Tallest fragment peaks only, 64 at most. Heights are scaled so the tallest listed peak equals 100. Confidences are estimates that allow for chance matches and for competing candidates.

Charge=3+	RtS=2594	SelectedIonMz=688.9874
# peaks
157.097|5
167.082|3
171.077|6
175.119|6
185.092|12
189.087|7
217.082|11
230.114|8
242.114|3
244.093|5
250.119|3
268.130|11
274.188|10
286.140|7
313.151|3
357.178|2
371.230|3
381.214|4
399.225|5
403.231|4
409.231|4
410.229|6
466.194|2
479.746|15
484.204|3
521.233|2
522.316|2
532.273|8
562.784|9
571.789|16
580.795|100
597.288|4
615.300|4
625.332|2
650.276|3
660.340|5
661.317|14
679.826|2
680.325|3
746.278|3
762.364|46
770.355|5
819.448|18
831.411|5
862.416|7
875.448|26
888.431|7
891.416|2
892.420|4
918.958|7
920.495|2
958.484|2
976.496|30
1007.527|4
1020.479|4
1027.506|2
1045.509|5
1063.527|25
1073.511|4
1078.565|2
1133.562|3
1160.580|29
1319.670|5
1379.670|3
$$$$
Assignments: {"175.119": "y1 +R", "409.231": "y3 +PH", "522.316": "y4 +L", "819.448": "y7 +PAE", "410.229": "y7²⁺", "920.495": "y8 +T", "1007.527": "y9 +S", "1078.565": "y10 +A", "1319.670": "y13 +P(ox)GA", "660.340": "y13²⁺", "746.278": "b9"}
Suggested sequence: DGMGGDAAAP(ox)GAASTPAELPHR
How sure: highly likely
PTMs: oxidation on P10
Formula: C84H133N27O32S
Calculated mass: 2063.9331 Da
Precursor error: +3.5 ppm
Explained intensity: 10%
Source protein: Lectin, mannose-binding, 1 (Lman1, A0A8C2LZ98)
Residues: 31-52
Taxon: Cricetulus griseus
Observed mass: 2063.940 Da
Cleavage: one end was not made by the enzyme
Order taken from the database: D1-A9, P10-A12, P16-E18, P20-H21

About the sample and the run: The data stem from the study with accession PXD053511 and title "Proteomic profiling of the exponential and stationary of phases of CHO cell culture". Taxon: Cricetulus griseus. Sample details: strain: CHO-K1GS (non-antibody producing); material: cell pellet; medium: CD FortiCHO with 4 mM L-glutamine; treatment: cycloheximide before harvest; dose: 100 µg/ml for 5 min; time: 96 h (exponential phase). Proteolysis was carried out with trypsin. Precursors were fragmented using HCD; instrument: Orbitrap Eclipse.